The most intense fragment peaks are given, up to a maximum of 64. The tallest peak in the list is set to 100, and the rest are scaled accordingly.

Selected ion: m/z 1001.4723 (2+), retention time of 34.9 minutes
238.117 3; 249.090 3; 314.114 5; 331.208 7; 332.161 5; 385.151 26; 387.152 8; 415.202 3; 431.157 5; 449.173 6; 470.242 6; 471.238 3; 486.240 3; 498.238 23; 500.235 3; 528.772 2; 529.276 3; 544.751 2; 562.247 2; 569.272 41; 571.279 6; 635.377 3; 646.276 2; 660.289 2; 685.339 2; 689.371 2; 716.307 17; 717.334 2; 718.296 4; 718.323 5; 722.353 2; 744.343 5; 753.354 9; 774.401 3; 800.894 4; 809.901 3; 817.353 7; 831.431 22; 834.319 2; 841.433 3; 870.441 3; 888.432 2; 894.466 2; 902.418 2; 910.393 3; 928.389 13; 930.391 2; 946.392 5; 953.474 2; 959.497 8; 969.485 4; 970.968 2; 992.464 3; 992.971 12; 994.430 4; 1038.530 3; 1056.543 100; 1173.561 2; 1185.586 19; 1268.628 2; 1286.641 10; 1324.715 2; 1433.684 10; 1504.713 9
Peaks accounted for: {"y3+ +GVR": 331.21, "y7+": 774.40, "y8+ +G": 831.43, "y10+ +GA": 959.50, "y11+ +P": 1056.54, "y11++": 528.77, "y12+ +E": 1185.59, "y13+ +T": 1286.64, "y14+ +M[+15.9949]": 1433.68, "y14++": 717.33, "y15+ +A": 1504.71, "b3+ +C[+39.9949]IG": 314.11, "b4+ +A": 385.15, "b5+ +I": 498.24, "b6+ +A": 569.27, "b7+ +M[+15.9949]": 716.31, "b8+ +T": 817.35, "b9+ +E": 946.39, "y10-H2O++": 471.24, "y11-H2O+": 1038.53, "y13-H2O+": 1268.63, "y14-CH4SO++": 685.34, "y15-NH3++": 744.34, "y16-NH3++": 800.89, "b8-CH4SO+": 753.35, "b9-H2O+": 928.39, "a5+": 470.24, "p-H2O++": 992.46, "p-NH3++": 992.97, "int(M[+15.9949]T)": 249.09, "int(IAM[+15.9949])": 332.16, "y11++ 13C": 529.28}
Candidate: C[+39.9949]IGAIAM[+15.9949]TEPGAGSDLQGVR
Conf.: 0.70
Measured neutral mass: 2000.930 Da

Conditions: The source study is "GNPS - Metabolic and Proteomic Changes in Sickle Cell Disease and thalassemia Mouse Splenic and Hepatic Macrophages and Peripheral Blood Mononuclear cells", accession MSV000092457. Species sampled: Mus musculus. Conditions of this sample: material: spleen macrophages; health: beta-thalassemia; genotype: Hbbth3/+ (heterozygous beta1/beta2 globin deletion). Peptides were generated by digestion with trypsin. Run on timsTOF Pro 2.